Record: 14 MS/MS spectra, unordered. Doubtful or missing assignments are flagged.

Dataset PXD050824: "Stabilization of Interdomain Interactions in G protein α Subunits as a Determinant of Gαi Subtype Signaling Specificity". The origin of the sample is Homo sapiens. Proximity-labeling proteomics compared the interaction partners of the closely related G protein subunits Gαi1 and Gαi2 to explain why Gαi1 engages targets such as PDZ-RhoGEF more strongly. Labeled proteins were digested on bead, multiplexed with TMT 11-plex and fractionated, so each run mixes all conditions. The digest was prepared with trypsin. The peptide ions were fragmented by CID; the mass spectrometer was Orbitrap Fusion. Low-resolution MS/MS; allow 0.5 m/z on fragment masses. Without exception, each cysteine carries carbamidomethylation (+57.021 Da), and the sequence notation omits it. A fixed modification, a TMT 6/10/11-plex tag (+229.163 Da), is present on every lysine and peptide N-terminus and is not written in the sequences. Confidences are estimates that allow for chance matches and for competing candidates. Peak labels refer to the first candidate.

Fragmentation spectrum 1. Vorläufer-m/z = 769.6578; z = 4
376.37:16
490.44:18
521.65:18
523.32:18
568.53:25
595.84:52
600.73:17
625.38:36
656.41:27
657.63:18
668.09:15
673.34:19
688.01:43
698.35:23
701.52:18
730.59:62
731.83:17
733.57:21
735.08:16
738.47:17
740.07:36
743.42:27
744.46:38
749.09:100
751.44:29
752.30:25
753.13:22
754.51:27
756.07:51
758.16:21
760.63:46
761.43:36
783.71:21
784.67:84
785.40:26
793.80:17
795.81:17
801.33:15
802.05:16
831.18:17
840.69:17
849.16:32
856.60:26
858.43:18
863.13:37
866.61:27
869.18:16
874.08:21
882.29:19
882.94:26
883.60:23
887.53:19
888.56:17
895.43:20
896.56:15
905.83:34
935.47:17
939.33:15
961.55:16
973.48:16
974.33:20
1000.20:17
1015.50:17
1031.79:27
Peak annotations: 595.84 b12+++; 673.34 y6 or b4; 688.01 b14+++; 802.05 y19+++ or b17+++; 887.53 y8; 939.33 y14++; 1015.50 y9
Interpretation: IDSQTNSSHLKDEFQTLNSVTPR
Match probability: 95%
Also possible: none in contention

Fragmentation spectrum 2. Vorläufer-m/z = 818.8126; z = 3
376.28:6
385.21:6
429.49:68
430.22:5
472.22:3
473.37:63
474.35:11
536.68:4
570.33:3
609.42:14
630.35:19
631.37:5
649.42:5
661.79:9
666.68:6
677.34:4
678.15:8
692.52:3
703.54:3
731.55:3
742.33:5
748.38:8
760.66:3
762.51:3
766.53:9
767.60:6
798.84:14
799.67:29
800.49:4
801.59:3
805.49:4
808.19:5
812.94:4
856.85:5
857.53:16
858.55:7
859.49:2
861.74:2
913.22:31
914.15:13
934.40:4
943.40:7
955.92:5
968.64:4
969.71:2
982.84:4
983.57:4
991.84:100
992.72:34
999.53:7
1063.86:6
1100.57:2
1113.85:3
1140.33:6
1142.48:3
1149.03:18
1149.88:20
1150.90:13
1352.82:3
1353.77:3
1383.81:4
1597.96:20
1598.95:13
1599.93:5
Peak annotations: 376.28 y1; 429.49 y5++; 430.22 a2; 473.37 y2; 474.35 y2 isotope; 609.42 y12+++; 630.35 b4; 631.37 b4 isotope; 649.42 y9++; 661.79 b14+++; 678.15 y10++; 692.52 b9++; 799.67 b11++; 812.94 precursor-H2O+++; 857.53 y5; 858.55 y5 isotope; 913.22 y12++; 991.84 b14++; 1063.86 y15++; 1100.57 b6; 1383.81 b9; 1597.96 b11; 1598.95 b11 isotope
Interpretation: VEGDLKGPEVDIRDPK
Match probability: 99%
Also possible: none in contention

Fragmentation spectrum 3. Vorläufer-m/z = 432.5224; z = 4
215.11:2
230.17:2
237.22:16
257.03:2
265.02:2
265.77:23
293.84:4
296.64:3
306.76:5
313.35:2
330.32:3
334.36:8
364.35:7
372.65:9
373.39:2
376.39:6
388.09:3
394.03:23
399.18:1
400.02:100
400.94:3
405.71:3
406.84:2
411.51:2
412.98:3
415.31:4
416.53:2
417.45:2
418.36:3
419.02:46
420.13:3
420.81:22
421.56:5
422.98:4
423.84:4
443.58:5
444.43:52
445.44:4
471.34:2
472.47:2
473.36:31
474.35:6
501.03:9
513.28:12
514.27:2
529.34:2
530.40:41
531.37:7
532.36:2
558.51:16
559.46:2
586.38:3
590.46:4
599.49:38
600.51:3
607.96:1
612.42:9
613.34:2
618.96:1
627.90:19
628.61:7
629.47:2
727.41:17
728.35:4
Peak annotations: 237.22 y2++; 265.77 y3++; 334.36 y5+++; 372.65 y6+++; 376.39 y1; 420.81 b6++; 444.43 y4++; 473.36 y2; 474.35 y2 isotope; 501.03 y5++; 513.28 b3; 514.27 b3 isotope; 530.40 y3; 531.37 y3 isotope; 558.51 y6++; 599.49 b7++; 612.42 b4; 613.34 b4 isotope; 627.90 b8++; 727.41 b5; 728.35 b5 isotope
Interpretation: GPEVDIKGPK
Match probability: 60%
Also possible: APDVDIKGPK [30%]
Different peptides fit this precursor.

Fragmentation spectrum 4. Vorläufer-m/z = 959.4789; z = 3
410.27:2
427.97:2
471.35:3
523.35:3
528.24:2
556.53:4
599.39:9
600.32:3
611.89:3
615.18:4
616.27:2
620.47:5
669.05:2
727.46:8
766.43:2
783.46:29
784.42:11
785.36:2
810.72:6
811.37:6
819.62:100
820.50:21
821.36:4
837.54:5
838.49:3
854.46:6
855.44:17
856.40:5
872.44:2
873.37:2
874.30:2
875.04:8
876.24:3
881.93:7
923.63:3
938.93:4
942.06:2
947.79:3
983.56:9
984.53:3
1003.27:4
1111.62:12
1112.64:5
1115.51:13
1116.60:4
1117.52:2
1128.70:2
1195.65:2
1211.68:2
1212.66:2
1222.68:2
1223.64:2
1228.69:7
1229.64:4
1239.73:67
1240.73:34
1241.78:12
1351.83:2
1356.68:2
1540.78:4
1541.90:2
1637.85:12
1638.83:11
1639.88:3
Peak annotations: 471.35 b2; 528.24 y4; 599.39 b3; 600.32 b3 isotope; 727.46 b4; 766.43 y7-NH3; 783.46 y7; 784.42 y7 isotope; 819.62 y15++; 837.54 b5-H2O; 854.46 y8; 855.44 b5; 856.40 b5 isotope; 983.56 b6; 984.53 b6 isotope; 1111.62 b7; 1112.64 b7 isotope; 1115.51 y10; 1116.60 y10 isotope; 1228.69 y11; 1229.64 y11 isotope; 1239.73 b8; 1240.73 b8 isotope; 1356.68 y12; 1540.78 y14; 1541.90 y14 isotope; 1637.85 y15; 1638.83 y15 isotope
Interpretation: QLQQQQQQPPSQLCTAPASSHER
Match probability: 99%
Also possible: none in contention

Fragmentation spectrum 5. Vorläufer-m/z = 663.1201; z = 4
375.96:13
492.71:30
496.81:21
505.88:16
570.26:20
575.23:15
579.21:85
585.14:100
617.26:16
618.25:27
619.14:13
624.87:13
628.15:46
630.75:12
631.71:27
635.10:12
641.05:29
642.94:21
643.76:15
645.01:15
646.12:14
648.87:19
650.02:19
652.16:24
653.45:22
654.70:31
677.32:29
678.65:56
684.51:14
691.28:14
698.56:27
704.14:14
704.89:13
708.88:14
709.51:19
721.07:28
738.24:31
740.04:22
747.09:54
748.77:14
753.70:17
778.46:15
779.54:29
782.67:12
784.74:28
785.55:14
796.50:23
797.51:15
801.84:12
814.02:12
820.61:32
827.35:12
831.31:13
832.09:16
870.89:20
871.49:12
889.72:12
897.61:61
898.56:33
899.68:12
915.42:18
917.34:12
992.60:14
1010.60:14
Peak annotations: 579.21 b9++; 585.14 b12+++; 628.15 y7++; 653.45 y4; 678.65 y8++; 698.56 b11++; 709.51 b5; 747.09 y9++; 778.46 b6-H2O; 796.50 b6; 797.51 b6 isotope; 820.61 y10++; 897.61 y6; 898.56 y6 isotope; 992.60 b8-H2O; 1010.60 b8
Interpretation: TGYSASITFHTKPFYGGK
Match probability: 99%
Also possible: none in contention

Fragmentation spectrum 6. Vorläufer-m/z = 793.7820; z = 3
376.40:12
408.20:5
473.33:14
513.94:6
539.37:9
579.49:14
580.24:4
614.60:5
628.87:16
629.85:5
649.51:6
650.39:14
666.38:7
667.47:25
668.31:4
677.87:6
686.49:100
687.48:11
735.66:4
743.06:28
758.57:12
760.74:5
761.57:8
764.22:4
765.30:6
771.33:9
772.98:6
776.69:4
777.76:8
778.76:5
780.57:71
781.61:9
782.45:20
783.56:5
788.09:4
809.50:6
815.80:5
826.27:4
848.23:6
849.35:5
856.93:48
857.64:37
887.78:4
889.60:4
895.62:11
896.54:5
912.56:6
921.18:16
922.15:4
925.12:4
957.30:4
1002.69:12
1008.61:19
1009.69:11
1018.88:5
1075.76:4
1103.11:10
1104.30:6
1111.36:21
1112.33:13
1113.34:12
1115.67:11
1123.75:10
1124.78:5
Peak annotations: 376.40 y1; 513.94 b5++; 539.37 y2; 579.49 b6++; 628.87 b7++; 649.51 y3-H2O; 650.39 y3-NH3; 667.47 y3; 668.31 y3 isotope; 686.49 b8++; 743.06 b9++; 782.45 y4; 783.56 y4 isotope; 856.93 b11++; 895.62 y5; 896.54 y5 isotope; 921.18 b12++; 1002.69 b13++; 1008.61 y6; 1018.88 y13++; 1123.75 y7; 1124.78 y7 isotope
Interpretation: NNKPNMVDLLDQYK
Match probability: 99%
Also possible: none in contention

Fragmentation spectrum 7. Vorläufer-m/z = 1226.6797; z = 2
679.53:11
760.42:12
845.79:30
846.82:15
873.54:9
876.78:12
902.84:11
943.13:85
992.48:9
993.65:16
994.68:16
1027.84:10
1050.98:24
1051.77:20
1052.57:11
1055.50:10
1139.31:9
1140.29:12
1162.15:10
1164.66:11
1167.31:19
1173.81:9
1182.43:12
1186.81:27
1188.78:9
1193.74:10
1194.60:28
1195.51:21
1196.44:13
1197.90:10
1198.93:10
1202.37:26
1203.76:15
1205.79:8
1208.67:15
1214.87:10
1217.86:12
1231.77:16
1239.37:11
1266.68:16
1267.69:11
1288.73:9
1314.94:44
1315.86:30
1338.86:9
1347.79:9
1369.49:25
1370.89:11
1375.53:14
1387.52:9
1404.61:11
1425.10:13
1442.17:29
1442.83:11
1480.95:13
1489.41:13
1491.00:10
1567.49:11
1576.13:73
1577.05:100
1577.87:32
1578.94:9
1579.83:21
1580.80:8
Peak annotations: 679.53 y3; 760.42 b5; 873.54 b6; 1186.81 b9; 1217.86 precursor-H2O++; 1266.68 y8; 1267.69 y8 isotope; 1579.83 y11; 1580.80 y11 isotope
Interpretation: LFVGNLPTDITEEDFKR
Match probability: 90%
Also possible: none in contention

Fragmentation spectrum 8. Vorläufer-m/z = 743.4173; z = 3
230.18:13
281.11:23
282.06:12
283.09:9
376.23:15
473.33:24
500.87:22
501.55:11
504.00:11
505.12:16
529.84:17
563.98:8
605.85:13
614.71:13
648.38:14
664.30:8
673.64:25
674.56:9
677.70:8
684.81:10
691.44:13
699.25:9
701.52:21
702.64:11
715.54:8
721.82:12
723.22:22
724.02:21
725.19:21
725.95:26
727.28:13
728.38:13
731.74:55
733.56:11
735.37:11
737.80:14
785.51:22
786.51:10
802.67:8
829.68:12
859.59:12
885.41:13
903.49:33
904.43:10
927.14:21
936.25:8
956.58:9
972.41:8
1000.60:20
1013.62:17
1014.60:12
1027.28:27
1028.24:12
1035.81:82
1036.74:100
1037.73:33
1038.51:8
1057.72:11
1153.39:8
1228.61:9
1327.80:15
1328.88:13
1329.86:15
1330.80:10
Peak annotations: 376.23 y1; 505.12 b11-H2O++; 563.98 y7-H2O++; 605.85 b14-H2O++; 614.71 b14++; 664.30 y10-H2O++; 673.64 y10++; 733.56 y2; 802.67 y14++; 859.59 y16++; 903.49 y4; 904.43 y4 isotope; 927.14 b18++; 1000.60 y5; 1027.28 b11; 1028.24 b11 isotope; 1057.72 y6; 1153.39 b13-H2O; 1228.61 b14
Interpretation: GHSGGSGGGGSGSGPGIKK
Match probability: 99%
Also possible: none in contention

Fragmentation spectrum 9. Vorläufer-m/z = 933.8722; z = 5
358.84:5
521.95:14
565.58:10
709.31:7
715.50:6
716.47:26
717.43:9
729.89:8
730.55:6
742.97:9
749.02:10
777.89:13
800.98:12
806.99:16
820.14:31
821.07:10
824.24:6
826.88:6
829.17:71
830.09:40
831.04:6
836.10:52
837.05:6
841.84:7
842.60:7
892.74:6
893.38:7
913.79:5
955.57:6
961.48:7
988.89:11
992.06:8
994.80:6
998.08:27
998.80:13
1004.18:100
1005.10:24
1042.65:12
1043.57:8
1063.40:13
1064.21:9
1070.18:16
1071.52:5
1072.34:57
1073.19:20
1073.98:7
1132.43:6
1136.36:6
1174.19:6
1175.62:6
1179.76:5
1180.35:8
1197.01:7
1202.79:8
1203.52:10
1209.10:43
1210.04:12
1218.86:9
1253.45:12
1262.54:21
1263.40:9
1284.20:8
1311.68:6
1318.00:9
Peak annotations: 358.84 y4++; 521.95 y7++; 565.58 y8++ or a3; 716.47 y4; 717.43 y4 isotope; 729.89 y11++; 829.17 y13++; 1004.18 b27+++; 1042.65 y7; 1043.57 y7 isotope; 1070.18 b29+++; 1072.34 y18++ or b18-H2O++; 1218.86 b21++; 1253.45 y22++ or b22-H2O++; 1262.54 b22++
Interpretation: IHLLPDLLQQSHSSSTSSTSSSPSSSQPTPTMSPQTPQDK
Match probability: 90%
Also possible: none in contention

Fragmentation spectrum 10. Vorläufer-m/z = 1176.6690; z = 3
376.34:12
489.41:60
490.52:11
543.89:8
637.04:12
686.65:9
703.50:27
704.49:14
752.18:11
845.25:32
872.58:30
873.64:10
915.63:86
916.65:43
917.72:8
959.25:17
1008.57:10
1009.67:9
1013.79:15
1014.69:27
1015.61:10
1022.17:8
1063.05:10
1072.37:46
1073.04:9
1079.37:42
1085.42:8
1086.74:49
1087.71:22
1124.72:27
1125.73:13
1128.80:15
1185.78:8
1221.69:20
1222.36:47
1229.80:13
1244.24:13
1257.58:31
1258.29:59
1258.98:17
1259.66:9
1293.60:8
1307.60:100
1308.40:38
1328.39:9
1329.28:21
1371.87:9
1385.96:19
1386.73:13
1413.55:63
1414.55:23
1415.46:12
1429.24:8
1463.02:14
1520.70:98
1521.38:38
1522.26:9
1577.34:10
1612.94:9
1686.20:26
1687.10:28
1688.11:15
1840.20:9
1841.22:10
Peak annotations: 376.34 y1; 489.41 y2; 490.52 y2 isotope; 543.89 b6++; 637.04 b8++; 686.65 y8++; 703.50 y4; 704.49 y4 isotope; 752.18 y9++; 845.25 y11++; 872.58 b4; 873.64 b4 isotope; 915.63 y6; 916.65 y6 isotope; 959.25 y13++; 1013.79 b15++; 1014.69 y7; 1015.61 y7 isotope; 1072.37 y15++; 1079.37 b16++; 1086.74 b6; 1087.71 b6 isotope; 1128.80 y16++; 1185.78 b7; 1221.69 y18++; 1257.58 b17++; 1307.60 b18++; 1371.87 y8; 1385.96 b9; 1413.55 b20++; 1463.02 b21++; 1520.70 b22++; 1577.34 b23++; 1840.20 b13; 1841.22 b13 isotope
Interpretation: LKGDVDVSLPEVEGEMKVPDVDIK
Match probability: 99%
Also possible: none in contention

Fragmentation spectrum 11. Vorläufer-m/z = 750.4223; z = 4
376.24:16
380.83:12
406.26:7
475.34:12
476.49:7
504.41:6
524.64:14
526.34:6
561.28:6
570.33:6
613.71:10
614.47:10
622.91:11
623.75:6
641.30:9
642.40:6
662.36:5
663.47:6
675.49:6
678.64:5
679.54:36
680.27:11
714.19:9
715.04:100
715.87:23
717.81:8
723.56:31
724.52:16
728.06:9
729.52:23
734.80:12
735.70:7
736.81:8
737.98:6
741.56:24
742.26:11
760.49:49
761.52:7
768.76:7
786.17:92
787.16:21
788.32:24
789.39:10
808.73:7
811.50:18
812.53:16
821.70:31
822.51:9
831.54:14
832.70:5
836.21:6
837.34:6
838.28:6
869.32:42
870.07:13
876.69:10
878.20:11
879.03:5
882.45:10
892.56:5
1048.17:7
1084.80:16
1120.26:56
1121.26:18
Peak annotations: 376.24 y1; 380.83 y5++; 475.34 y2; 524.64 y11+++; 663.47 y4; 679.54 b10++; 715.04 b11++; 760.49 y5; 761.52 y5 isotope; 786.17 y11++; 788.32 b5; 789.39 b5 isotope; 821.70 y12++; 831.54 y6; 832.70 y6 isotope; 878.20 y13++; 1084.80 b16++; 1120.26 b17++
Interpretation: DMAQLPETEIAPAKDVAPSTVK
Match probability: 99%
Also possible: none in contention

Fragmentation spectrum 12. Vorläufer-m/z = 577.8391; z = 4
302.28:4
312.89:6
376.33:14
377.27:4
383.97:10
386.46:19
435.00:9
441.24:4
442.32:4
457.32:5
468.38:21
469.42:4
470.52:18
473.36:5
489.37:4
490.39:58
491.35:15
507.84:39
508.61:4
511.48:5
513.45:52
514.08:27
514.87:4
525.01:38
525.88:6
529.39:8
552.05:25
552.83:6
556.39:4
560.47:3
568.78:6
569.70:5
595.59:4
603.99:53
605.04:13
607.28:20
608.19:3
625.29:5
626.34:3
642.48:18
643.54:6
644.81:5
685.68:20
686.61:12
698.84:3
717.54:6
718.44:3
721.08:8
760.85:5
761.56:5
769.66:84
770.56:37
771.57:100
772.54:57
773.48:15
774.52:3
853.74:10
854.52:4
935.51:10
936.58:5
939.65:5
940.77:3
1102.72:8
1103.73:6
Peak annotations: 376.33 y1; 377.27 y1 isotope; 383.97 y4++; 386.46 b5++; 435.00 b6++; 470.52 b7++; 473.36 y2-NH3; 490.39 y2; 491.35 y2 isotope; 511.48 b3-H2O; 529.39 b3; 552.05 b8++; 603.99 y8++; 642.48 b4; 643.54 b4 isotope; 685.68 y9++; 721.08 y10++; 769.66 y11++; 771.57 b5; 772.54 b5 isotope; 853.74 b13++; 939.65 b7; 940.77 b7 isotope; 1102.72 b8; 1103.73 b8 isotope
Interpretation: IVSLEPAYPPVFYLNK
Match probability: 99%
Also possible: none in contention

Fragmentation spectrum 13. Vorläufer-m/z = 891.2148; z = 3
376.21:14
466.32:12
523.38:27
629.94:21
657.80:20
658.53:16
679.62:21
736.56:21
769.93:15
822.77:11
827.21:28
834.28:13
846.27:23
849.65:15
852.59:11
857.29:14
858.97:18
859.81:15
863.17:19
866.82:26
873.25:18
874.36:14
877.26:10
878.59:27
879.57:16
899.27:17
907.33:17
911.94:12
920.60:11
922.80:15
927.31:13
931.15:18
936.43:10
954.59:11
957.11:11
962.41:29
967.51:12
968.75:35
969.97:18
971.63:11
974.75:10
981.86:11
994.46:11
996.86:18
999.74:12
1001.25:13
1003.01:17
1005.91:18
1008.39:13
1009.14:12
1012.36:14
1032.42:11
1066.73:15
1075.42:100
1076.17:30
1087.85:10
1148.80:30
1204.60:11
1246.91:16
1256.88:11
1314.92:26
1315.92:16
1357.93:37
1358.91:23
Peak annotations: 376.21 y1; 523.38 y2; 679.62 b10++; 736.56 y4; 827.21 b13++; 849.65 y5; 920.60 y6; 968.75 b16++; 1075.42 b18++; 1148.80 b19++; 1314.92 y10; 1315.92 y10 isotope; 1357.93 b10; 1358.91 b10 isotope
Interpretation: QIQITQLFGVPVVVALNVFK
Match probability: 90%
Also possible: none in contention

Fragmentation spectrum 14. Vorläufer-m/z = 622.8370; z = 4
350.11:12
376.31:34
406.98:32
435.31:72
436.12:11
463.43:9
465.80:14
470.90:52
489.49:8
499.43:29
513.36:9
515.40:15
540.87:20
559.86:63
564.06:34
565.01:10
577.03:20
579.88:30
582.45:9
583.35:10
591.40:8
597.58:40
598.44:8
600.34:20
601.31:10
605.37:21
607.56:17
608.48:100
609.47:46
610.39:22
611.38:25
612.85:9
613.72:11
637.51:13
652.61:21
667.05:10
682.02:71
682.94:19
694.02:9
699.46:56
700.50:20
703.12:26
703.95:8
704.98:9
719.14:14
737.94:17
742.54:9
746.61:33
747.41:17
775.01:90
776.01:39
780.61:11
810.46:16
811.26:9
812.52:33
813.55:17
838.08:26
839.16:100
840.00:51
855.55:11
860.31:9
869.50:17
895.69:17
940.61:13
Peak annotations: 376.31 y1; 489.49 y2; 559.86 y14+++; 564.06 b9++; 583.35 b3-NH3; 597.58 y15+++; 600.34 b3; 601.31 b3 isotope; 608.48 y9++ or y3-H2O; 637.51 b10++; 682.02 y10++; 699.46 b4; 700.50 b4 isotope; 746.61 y11++; 775.01 y12++; 810.46 y13++; 812.52 b5; 813.55 b5 isotope; 839.16 y14++; 860.31 b14++; 869.50 b6; 895.69 y15++; 940.61 b7
Interpretation: IEQVIGAGEFGEVCSGHLK
Match probability: 99%
Also possible: none in contention